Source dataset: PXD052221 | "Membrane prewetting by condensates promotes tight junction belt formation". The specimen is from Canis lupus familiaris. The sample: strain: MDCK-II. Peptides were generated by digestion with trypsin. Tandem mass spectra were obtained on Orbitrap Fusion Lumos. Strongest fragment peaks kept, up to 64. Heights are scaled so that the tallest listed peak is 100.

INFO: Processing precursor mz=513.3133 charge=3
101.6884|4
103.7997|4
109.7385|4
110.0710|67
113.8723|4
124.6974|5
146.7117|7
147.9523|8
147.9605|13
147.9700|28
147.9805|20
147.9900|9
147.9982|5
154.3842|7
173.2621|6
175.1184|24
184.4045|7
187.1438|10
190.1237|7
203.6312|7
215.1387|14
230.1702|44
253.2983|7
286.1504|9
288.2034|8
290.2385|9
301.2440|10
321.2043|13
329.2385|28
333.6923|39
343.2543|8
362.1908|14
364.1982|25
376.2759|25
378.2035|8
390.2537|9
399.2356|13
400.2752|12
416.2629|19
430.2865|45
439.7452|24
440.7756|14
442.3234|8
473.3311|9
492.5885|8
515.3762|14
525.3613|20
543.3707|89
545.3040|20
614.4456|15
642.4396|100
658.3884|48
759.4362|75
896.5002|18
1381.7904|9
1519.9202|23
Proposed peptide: [+229.1629]-VTLVHTLEIQR
P(correct): 0.99
Modifications: a TMT 6/10/11-plex tag on the N-terminus; Formula: C66[13C]4H121N18[15N]O19; Monoisotopic mass: 1536.9191 Da; Explained intensity: 67%; Bond coverage: 9 of 10; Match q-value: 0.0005; From protein: Plectin (PLEC, A0A8I3N0L9); Residues: 2507-2517; Taxon: Canis lupus; Measured neutral mass: 1536.918 Da
Fragment annotation:
ion	m/z
b(4)	642.4396
b(3)	543.3707
y(6)	759.4362
imm H	110.0710
y(5)	658.3884
b(2)	430.2865
intact tag	230.1702
b(1)	329.2385
y(7)-H2O²⁺	439.7452
y(1)	175.1184
y(4)	545.3040
b(3)-H2O	525.3613
y(3)	416.2629
y(7)	896.5002
a(4)	614.4456
internal TL	215.1387
b(6)²⁺	440.7756
a(3)	515.3762
y(3)-NH3	399.2356
internal TL-CO	187.1438
a(1)	301.2440
b(5)²⁺	390.2537
y(2)-NH3	286.1504